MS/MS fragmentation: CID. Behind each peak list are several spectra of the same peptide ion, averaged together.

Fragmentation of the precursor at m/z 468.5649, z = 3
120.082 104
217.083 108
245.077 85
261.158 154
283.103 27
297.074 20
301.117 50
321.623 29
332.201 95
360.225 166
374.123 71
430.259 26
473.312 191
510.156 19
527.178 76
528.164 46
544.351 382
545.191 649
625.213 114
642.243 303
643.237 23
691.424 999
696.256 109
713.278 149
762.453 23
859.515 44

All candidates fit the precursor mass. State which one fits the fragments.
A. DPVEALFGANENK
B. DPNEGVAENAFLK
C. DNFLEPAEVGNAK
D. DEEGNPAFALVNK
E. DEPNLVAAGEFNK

D: DEEGNPAFALVNK.

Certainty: very strong
What each peak is:
mz,ion
120.082,immonium F
217.083,a2
245.077,b2
261.158,y2
283.103,EGN-H2O internal
301.117,EGN internal
332.201,FAL internal
360.225,y3
374.123,b3
430.259,y8^2+
473.312,y4
527.178,b5-H2O
528.164,b5-NH3
544.351,y5
545.191,b5
625.213,b6-NH3
642.243,b6
643.237,b6 isotope
691.424,y6
696.256,b7-NH3
713.278,b7
762.453,y7
859.515,y8